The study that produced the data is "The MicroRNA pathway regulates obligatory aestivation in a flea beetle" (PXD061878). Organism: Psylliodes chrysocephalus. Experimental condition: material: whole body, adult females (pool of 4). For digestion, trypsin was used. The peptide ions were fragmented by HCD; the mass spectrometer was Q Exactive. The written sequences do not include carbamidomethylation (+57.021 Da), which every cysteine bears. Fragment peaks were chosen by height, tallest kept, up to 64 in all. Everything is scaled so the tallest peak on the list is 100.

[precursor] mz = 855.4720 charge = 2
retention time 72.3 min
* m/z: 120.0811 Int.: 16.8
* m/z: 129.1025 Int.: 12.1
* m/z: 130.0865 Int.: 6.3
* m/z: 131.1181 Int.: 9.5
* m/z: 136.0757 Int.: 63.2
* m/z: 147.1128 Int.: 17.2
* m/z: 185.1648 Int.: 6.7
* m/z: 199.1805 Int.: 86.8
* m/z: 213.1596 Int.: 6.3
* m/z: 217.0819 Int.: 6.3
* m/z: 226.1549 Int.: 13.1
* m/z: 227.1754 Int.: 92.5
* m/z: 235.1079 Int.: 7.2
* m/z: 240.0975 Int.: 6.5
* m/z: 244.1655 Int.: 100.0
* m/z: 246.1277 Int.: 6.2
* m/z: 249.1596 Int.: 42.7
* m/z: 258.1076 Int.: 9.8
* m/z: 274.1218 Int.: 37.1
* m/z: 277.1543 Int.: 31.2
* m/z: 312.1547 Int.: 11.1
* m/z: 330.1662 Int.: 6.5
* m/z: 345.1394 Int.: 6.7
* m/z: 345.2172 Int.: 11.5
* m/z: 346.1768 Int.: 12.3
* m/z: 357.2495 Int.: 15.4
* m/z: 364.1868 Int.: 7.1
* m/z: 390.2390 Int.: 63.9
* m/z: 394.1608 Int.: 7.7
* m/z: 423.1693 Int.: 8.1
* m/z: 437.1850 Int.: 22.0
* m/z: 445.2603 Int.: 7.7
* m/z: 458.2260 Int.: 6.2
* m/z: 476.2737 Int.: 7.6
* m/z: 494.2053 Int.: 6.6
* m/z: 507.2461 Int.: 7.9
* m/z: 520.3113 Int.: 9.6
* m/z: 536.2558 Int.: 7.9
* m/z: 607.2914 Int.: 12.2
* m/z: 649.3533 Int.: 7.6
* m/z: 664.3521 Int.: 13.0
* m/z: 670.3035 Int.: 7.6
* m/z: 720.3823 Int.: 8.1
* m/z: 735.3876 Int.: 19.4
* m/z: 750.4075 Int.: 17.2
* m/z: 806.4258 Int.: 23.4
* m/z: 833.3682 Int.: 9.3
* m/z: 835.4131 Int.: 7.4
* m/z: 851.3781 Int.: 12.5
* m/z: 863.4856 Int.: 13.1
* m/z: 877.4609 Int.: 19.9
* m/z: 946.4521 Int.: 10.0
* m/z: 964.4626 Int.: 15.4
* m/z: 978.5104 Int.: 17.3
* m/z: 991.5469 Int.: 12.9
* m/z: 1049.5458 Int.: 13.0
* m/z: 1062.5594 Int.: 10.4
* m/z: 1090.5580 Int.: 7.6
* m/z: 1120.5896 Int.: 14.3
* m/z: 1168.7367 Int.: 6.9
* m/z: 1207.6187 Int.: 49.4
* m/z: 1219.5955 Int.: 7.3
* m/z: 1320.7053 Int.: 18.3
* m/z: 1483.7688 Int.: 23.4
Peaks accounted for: 147.1128 -> y_1 | 244.1655 -> y_2 | 357.2495 -> y_3 | 520.3113 -> y_4 | 649.3533 -> y_5 | 750.4075 -> y_6 | 863.4856 -> y_7 | 991.5469 -> y_8 | 1120.5896 -> y_9 | 1207.6187 -> y_10 | 1320.7053 -> y_11 | 1483.7688 -> y_12 | 227.1754 -> b_2 | 390.2390 -> b_3 | 129.1025 -> y_1-H2O | 130.0865 -> y_1-NH3 | 226.1549 -> y_2-H2O | 199.1805 -> a_2 | 217.0819 -> int. SE | 240.0975 -> int. EQ-H2O | 249.1596 -> int. IY-CO | 258.1076 -> int. EQ | 277.1543 -> int. IY | 312.1547 -> int. LSE-H2O | 330.1662 -> int. LSE | 345.1394 -> int. SEQ | 346.1768 -> int. YLS-H2O | 364.1868 -> int. YLS | 394.1608 -> int. TEY | 458.2260 -> int. LSEQ | 507.2461 -> int. LTEY | 136.0757 -> immonium Y
Peptide candidates:
1) IIYLSEQLTEYIPK - 99%
Modified residues: none
Chemical formula: C81H128N16O24
Calculated monoisotopic mass: 1708.9287 Da
From protein: Integrin beta (PSYICH_LOCUS2366, A0A9P0G808)
Observed mass: 1708.929 Da
Order not shown by the fragments: none